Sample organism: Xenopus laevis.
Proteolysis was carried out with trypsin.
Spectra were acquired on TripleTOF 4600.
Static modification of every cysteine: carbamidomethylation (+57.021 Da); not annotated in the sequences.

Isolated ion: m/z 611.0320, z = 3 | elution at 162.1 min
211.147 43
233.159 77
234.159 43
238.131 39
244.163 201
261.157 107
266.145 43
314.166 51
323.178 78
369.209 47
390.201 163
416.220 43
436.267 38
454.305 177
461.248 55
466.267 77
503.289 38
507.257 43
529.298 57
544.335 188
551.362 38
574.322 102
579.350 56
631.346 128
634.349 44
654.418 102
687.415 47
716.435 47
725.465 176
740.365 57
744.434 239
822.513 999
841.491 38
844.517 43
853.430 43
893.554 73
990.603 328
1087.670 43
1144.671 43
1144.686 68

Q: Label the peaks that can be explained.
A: y(2) at 244.163, y(4) at 454.305, y(6) at 654.418, y(7) at 725.465, y(8) at 822.513, y(9) at 893.554, y(10) at 990.603, y(11) at 1087.670, y(11)++ at 544.335, y(12) at 1144.671, b(2) at 261.157, b(3) at 390.201, b(4) at 503.289, b(5) at 574.322, b(6) at 687.415, b(7) at 744.434, b(8) at 841.491, a(7) at 716.435, int(LP) at 211.147, int(PASLP) at 466.267, int(PASLPL) at 579.350

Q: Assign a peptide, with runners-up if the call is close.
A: LFELALGPPAPASLPLPK (high, 99%)

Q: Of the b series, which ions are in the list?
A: b2, b3, b4, b5, b6, b7 and b8.

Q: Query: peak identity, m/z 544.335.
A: Identity of m/z 544.335: y(11)++ - the last 11 residues (PPAPASLPLPK), charge 2+.

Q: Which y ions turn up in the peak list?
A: y2, y4, y6, y7, y8, y9, y10, y11 and y12.